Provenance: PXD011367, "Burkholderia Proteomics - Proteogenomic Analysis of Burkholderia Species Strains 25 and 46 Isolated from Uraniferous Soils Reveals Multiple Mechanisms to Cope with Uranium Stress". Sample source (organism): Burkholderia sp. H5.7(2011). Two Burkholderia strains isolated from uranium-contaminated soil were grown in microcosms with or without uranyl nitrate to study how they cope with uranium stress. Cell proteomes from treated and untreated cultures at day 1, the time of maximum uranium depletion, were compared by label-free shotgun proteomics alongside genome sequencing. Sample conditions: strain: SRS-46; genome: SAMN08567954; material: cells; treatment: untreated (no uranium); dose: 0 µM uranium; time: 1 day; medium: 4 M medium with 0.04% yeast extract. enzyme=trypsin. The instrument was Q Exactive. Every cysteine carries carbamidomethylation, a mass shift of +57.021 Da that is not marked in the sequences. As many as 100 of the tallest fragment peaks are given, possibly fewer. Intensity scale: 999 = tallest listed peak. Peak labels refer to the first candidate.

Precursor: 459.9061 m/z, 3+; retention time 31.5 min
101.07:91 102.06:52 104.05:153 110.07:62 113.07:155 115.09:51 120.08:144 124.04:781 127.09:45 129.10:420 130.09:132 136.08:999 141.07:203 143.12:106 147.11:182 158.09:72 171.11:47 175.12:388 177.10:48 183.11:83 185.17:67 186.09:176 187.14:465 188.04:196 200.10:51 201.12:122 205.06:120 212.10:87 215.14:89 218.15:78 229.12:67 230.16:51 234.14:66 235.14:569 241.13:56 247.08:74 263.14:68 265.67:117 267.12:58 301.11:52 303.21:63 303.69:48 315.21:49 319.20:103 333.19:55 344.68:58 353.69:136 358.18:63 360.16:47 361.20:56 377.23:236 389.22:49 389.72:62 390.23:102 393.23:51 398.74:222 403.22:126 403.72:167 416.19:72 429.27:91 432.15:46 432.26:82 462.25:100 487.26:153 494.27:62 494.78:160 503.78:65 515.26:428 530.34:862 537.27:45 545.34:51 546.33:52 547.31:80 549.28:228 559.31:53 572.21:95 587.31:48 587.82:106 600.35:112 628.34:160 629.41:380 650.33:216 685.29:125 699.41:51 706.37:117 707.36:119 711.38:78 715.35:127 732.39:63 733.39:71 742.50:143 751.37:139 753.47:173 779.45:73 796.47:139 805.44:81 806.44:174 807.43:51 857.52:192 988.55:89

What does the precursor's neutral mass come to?
1376.696 Da = 3 × (m/z − 1.00728).

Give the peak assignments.
y1 +R 175.12
y2 +K 303.21
y4(2+) +GV 230.16
y5 +A 530.34
y5(2+) 265.67
y6 +V 629.41
y6(2+) 315.21
y7 +L 742.50
y8 +D 857.52
y8(2+) 429.27
y9 +M 988.55
y9(2+) 494.78
b2 +GM[Oxidation] 205.06
y1-17 158.09
b2-64 141.07
b7-64 572.21
GGA internal 186.09
MDL internal 360.16
immonium M 104.05

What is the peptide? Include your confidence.
GM[Oxidation]GGAMDLVAGVKR
Confidence: 99%
Likely co-fragmented peptide: VRHPSEVLSVGQEVTAK, 4+, precursor 459.75. Ions: y1 147.11, y2 218.15, y3 319.20, b3 393.23, y5 547.31, b6 706.37, y7 732.39, b7 805.44